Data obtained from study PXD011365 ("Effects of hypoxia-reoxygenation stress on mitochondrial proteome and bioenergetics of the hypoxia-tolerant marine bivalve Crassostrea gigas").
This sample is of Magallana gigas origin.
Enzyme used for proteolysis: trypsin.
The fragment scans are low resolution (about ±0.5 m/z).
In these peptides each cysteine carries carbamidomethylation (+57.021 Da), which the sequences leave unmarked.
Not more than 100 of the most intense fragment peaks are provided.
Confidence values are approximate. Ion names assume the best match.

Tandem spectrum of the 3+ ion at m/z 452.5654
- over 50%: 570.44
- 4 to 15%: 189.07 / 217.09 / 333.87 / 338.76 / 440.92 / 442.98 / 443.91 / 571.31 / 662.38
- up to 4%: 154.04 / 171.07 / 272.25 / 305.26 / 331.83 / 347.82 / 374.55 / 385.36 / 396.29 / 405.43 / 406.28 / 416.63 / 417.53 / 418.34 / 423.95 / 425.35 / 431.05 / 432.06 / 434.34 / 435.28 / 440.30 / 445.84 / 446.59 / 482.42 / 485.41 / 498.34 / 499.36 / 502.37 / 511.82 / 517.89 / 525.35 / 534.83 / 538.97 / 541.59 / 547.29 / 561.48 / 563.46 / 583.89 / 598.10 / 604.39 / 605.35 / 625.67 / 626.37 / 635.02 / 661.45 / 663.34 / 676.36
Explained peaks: 570.44 y11++ | 217.09 b2 | 662.38 y6 | 189.07 a2 | 635.02 y12++ | 418.34 y4 | 485.41 y9++ | 405.43 b8++ | 347.82 b7++ | 663.34 y6 iso1
Proposed sequence: SEGLHAVDEIKAS
Confidence in the match: 0.99
Precursor error: +1.1 ppm | Matched intensity: 57% | Cleavages seen: 6 of 12 | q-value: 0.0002 | Residues whose order the peaks leave open: G3-L4, H5-V7, I10-S13